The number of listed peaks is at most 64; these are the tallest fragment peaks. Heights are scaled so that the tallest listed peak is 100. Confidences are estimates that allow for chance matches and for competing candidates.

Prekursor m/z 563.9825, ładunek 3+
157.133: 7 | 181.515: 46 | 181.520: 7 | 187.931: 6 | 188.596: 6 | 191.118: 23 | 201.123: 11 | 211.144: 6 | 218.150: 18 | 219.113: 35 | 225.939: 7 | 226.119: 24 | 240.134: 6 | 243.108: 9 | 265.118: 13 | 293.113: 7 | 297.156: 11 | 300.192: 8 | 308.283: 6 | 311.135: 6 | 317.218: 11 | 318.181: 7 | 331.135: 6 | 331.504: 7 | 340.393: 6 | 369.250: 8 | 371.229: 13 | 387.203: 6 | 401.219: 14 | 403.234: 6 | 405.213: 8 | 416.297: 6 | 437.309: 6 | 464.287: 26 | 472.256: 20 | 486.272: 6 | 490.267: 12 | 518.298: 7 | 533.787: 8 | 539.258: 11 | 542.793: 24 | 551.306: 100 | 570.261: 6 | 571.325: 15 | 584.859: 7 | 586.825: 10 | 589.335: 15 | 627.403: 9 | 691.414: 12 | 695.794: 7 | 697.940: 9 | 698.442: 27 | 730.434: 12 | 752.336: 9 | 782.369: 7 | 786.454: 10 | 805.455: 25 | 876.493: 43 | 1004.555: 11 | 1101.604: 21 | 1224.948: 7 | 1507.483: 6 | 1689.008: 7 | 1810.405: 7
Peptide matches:
* FAVSIAPQANQVFVAK 99%
Molecular formula: C79H124N20O21 | Theoretical neutral mass: 1688.9250 Da | Intensity explained: 59% | Cleavages seen: 12 of 15 | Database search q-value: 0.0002 | Precursor neutral mass: 1688.926 Da | Stretches of unproven order: F1-A2, Q11-V12, A15-K16
Marked peaks:
157.133: 7 (unassigned) | 181.515: 46 (unassigned) | 181.520: 7 (unassigned) | 187.931: 6 (unassigned) | 188.596: 6 (unassigned) | 191.118: 23 (a2+) | 201.123: 11 (y2-NH3+) | 211.144: 6 (unassigned) | 218.150: 18 (y2+) | 219.113: 35 (b2+) | 225.939: 7 (unassigned) | 226.119: 24 (int(PQ)) | 240.134: 6 (unassigned) | 243.108: 9 (int(NQ)) | 265.118: 13 (unassigned) | 293.113: 7 (unassigned) | 297.156: 11 (int(APQ)) | 300.192: 8 (y3-NH3+) | 308.283: 6 (unassigned) | 311.135: 6 (unassigned) | 317.218: 11 (y3+) | 318.181: 7 (b3+) | 331.135: 6 (unassigned) | 331.504: 7 (unassigned) | 340.393: 6 (unassigned) | 369.250: 8 (unassigned) | 371.229: 13 (int(AVSI)) | 387.203: 6 (b4-H2O+) | 401.219: 14 (unassigned) | 403.234: 6 (y7++) | 405.213: 8 (b4+) | 416.297: 6 (unassigned) | 437.309: 6 (unassigned) | 464.287: 26 (y4+) | 472.256: 20 (unassigned) | 486.272: 6 (unassigned) | 490.267: 12 (unassigned) | 518.298: 7 (b5+) | 533.787: 8 (unassigned) | 539.258: 11 (int(PQANQ)) | 542.793: 24 (y10-NH3++) | 551.306: 100 (y10++) | 570.261: 6 (unassigned) | 571.325: 15 (b6-H2O+) | 584.859: 7 (unassigned) | 586.825: 10 (y11++) | 589.335: 15 (b6+) | 627.403: 9 (unassigned) | 691.414: 12 (y6+) | 695.794: 7 (unassigned) | 697.940: 9 (unassigned) | 698.442: 27 (unassigned) | 730.434: 12 (unassigned) | 752.336: 9 (unassigned) | 782.369: 7 (unassigned) | 786.454: 10 (unassigned) | 805.455: 25 (y7+) | 876.493: 43 (y8+) | 1004.555: 11 (y9+) | 1101.604: 21 (y10+) | 1224.948: 7 (unassigned) | 1507.483: 6 (unassigned) | 1689.008: 7 (unassigned) | 1810.405: 7 (unassigned)

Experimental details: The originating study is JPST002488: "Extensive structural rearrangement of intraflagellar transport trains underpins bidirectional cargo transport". The sample is from Chlamydomonas reinhardtii. Protease used: trypsin. Spectrometer: Orbitrap Eclipse.